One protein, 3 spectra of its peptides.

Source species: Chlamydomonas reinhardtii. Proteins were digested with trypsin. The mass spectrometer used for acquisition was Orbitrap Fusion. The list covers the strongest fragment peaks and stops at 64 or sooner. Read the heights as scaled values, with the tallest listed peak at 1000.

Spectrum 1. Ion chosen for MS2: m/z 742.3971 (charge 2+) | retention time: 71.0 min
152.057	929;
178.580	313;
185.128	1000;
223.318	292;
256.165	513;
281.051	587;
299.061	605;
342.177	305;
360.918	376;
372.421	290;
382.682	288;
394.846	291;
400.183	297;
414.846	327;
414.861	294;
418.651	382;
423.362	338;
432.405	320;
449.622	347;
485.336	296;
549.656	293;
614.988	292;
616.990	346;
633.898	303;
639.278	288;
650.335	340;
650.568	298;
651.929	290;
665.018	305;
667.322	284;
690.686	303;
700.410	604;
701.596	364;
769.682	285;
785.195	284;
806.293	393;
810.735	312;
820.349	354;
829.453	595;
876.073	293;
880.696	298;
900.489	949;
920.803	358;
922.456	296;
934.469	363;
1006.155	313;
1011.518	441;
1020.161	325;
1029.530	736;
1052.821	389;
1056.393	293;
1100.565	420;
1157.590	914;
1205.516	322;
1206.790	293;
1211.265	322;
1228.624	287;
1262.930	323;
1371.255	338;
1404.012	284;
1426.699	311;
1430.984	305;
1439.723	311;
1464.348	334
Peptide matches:
* LAAAGAEAEAAQAALR, probability 0.99
Fragment matches: 185.128 b2+ | 256.165 b3+ | 342.177 internal AAQA | 400.183 internal EAAQ | 650.335 y14++ | 700.410 y7+ | 829.453 y8+ | 900.489 y9+ | 1011.518 y10-H2O+ | 1029.530 y10+ | 1100.565 y11+ | 1157.590 y12+ | 1228.624 y13+

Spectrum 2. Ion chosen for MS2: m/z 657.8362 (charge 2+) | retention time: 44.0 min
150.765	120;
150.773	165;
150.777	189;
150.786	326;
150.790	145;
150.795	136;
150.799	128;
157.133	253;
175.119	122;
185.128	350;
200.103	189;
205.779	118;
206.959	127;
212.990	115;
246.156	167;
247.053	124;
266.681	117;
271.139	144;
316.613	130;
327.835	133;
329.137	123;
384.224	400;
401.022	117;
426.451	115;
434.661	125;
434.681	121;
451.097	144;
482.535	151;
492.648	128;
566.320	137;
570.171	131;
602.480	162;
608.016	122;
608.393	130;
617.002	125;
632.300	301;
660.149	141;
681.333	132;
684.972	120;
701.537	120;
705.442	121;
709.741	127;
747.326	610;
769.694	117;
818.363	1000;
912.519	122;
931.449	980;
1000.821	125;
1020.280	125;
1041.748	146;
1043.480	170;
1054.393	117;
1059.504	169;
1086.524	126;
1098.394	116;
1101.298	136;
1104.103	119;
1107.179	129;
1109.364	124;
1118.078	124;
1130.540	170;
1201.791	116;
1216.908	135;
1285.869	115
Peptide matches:
* LAAQLADEQEAR, probability 0.99
Fragment matches: 157.133 a2+ | 175.119 y1+ | 185.128 b2+ | 246.156 y2+ | 271.139 internal AAQ | 384.224 b4+ | 632.300 y5+ | 747.326 y6+ | 818.363 y7+ | 931.449 y8+ | 1059.504 y9+ | 1130.540 y10+

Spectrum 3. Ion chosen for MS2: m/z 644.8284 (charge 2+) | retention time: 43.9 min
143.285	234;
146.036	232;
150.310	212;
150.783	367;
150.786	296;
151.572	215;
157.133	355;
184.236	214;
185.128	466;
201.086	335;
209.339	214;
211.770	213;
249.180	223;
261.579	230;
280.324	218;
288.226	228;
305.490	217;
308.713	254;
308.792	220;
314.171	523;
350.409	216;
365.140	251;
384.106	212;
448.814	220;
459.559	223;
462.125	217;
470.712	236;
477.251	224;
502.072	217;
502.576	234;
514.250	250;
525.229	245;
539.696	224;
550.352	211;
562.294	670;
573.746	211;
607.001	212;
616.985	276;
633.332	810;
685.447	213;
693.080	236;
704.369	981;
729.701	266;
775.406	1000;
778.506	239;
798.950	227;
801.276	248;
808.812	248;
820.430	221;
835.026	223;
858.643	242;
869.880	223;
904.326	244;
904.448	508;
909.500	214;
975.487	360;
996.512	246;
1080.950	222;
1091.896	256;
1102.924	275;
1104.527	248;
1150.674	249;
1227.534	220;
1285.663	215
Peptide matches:
* LAEAEAAAASATGR, probability 0.99
Fragment matches: 157.133 a2+ | 185.128 b2+ | 314.171 b3+ | 514.250 b5+ | 562.294 y6+ | 633.332 y7+ | 704.369 y8+ | 775.406 y9+ | 904.448 y10+ | 975.487 y11+ | 1104.527 y12+

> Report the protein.
CBM20 domain-containing protein (CHLRE_11g467712v5, A0A2K3D7T6).